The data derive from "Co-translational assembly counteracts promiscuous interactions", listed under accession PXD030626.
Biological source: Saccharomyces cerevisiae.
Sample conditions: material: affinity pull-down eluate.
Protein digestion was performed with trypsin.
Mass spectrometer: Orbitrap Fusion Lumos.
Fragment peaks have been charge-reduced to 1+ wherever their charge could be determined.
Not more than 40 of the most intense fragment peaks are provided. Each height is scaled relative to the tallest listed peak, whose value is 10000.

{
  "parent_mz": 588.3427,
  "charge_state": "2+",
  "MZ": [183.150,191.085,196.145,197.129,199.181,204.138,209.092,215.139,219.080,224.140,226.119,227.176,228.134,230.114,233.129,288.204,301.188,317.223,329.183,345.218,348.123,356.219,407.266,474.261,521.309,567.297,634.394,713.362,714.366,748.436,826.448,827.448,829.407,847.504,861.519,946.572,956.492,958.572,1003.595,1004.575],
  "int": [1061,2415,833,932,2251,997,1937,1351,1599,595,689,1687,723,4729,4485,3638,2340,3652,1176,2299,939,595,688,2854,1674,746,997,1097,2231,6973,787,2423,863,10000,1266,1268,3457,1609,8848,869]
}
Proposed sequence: TAGVVNLNFLK
Confidence: 0.99
Not ruled out: none found
Molecular formula: C54H90N14O15; Mass error: -0.1 ppm; Share of listed intensity explained: 44%; Protein's organism: Saccharomyces cerevisiae; Stretches of unproven order: T1-A2, F9-K11
Fragment matches: y7 847.504; y9 1003.595; y6 748.436; b3 230.114; a4 301.188; y4 521.309; y8 946.572; b4 329.183; y5 634.394; internal NL 228.134; y3 407.266